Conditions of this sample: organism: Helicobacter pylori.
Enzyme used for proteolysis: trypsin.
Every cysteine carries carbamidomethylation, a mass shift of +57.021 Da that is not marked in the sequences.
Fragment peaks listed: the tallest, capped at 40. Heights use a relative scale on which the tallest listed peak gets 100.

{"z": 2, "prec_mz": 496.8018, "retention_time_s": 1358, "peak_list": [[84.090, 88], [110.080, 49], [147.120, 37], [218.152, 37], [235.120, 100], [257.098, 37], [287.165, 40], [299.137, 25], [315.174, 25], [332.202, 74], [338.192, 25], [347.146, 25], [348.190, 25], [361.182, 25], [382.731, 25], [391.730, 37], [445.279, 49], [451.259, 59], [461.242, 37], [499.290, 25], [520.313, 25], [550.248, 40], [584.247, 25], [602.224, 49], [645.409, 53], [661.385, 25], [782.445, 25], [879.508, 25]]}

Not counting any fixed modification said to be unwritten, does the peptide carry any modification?
No reportable modification.

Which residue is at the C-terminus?
Residue: lysine (K).

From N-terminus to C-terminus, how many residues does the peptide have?
9 residues.

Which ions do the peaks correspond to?
218.15 -> y(2) +AK | 445.28 -> y(4) +LN | 782.45 -> y(7) +HTV | 391.73 -> y(7)^2 | 879.51 -> y(8) +P | 382.73 -> y(7)-18^2

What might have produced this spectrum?
1) IPHTVLNAK | 95%

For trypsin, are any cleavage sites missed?
Count: 0.

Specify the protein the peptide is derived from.
Protein translocase subunit SecA (secA, O25475, Helicobacter pylori), residues 463 to 471.

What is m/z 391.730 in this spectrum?
m/z 391.730: y(7)^2, the last 7 residues (HTVLNAK), charge 2+.

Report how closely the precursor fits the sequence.
Calculated m/z: 496.7980; error: +7.6 ppm.